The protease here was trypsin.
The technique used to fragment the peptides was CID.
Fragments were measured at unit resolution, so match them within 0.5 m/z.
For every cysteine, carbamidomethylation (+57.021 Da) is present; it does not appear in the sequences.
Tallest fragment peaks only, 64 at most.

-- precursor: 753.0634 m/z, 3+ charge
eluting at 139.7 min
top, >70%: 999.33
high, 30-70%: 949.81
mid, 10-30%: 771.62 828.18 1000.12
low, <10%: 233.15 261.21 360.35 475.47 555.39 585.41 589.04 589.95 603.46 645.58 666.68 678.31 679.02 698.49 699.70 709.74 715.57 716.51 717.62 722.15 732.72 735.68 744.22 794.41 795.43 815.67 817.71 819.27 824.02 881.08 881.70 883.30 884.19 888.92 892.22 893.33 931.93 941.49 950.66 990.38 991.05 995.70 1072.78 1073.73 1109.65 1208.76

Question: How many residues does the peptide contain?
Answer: Residues: 19.

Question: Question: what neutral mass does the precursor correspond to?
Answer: It is 2256.168 Da, since (m/z − 1.00728) × 3 gives that value.

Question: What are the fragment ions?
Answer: 233.15 a2, 261.21 b2, 715.57 y18+++, 722.15 y12++, 771.62 y13++, 794.41 y6, 795.43 y6 13C, 828.18 y14++, 892.22 y15++, 949.81 y16++, 999.33 y17++, 1072.78 y18++

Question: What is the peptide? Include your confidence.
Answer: LFVDQIVSFVNNSPYEHLK(+8.01) (prob. 99%)